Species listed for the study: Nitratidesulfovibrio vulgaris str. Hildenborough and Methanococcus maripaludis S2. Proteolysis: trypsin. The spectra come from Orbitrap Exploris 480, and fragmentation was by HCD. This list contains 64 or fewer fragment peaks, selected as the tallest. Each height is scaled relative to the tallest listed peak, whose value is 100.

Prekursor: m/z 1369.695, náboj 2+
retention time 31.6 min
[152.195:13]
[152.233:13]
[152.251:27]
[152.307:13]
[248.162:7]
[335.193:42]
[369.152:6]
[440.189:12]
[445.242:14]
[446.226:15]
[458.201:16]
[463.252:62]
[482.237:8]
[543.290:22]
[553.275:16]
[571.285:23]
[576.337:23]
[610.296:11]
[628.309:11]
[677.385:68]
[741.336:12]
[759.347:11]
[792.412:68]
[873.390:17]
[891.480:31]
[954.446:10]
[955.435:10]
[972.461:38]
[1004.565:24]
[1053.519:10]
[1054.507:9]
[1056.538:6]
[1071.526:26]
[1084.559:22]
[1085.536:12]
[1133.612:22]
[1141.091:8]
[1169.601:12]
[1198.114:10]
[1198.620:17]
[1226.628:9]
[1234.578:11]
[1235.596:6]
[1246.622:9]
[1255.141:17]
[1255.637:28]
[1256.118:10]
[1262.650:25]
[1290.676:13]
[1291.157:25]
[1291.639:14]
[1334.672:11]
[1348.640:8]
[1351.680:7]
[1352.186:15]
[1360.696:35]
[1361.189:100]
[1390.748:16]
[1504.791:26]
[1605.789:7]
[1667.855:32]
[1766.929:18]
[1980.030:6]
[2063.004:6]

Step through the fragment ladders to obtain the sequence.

The precursor, m/z 1369.695 with charge state 2+, has neutral mass 2737.375 Da.

With water plus a proton (19.018) as the starting point, the y ladder from the C-terminus reads:
y2 248.162: +229.144 = possibly K + T
y3 335.193: +87.031 = S
y4 463.252: +128.059 = Q
y5 576.337: +113.085 = L/I
y6 677.385: +101.048 = T
y7 792.412: +115.027 = D
y8 891.480: +99.068 = V
y9 1004.565: +113.085 = L/I
y10 1133.612: +129.047 = E
y11 1262.650: +129.038 = E
y12 1390.748: +128.098 = K
y13 1504.791: +114.043 = N
y14 1667.855: +163.064 = Y
y15 1766.929: +99.074 = V
y17 1980.030: +213.101 = possibly N + V
Between the last y ion and the whole peptide (MH+): 758.35 = a stretch that the mass alone does not identify

b ions: N-terminus first, starting mass one proton (1.007):
b(n) 458.201: +457.194 = a stretch that the mass alone does not identify
b(n) 571.285: +113.084 = L/I
b(n) 628.309: +57.024 = G
b(n) 759.347: +131.038 = M
b(n) 873.390: +114.043 = N
b(n) 972.461: +99.071 = V
b(n) 1071.526: +99.065 = V
b(n) 1348.640: +277.114 = possibly N + Y

Putting the steps together: <457.194>LGMNVVYNKEELVDTLQS<229.144>. This is not a full sequence. L stands for leucine or isoleucine, which have the same mass.

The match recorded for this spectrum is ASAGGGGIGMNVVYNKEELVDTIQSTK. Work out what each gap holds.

457.194 = ASAGGGG (calculated 457.192)
229.144 = TK (calculated 229.143)
Whole peptide: calculated 2737.359 Da, measured 2737.375.

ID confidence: confident
Peak labels: 248.162 y2, 335.193 y3, 463.252 y4, 576.337 y5, 677.385 y6, 792.412 y7, 891.480 y8, 1004.565 y9, 1133.612 y10, 1262.650 y11, 1390.748 y12, 1504.791 y13, 1667.855 y14, 1766.929 y15, 1980.030 y17, 1084.559 y19++, 1141.091 y20++, 1169.601 y21++, 1198.114 y22++, 1226.628 y23++, 1255.141 y24++, 458.201 b7, 571.285 b8, 628.309 b9, 759.347 b10, 873.390 b11, 972.461 b12, 1071.526 b13, 1348.640 b15, 445.242 y4-H2O, 446.226 y4-NH3, 1246.622 y24-NH3++, 440.189 b7-H2O, 553.275 b8-H2O, 610.296 b9-H2O, 741.336 b10-H2O, 954.446 b12-H2O, 955.435 b12-NH3, 1053.519 b13-H2O, 1054.507 b13-NH3, 543.290 a8, 1360.696 p-H2O++, 1361.189 p-NH3++, 1198.620 y22++ isotope, 1255.637 y24++ isotope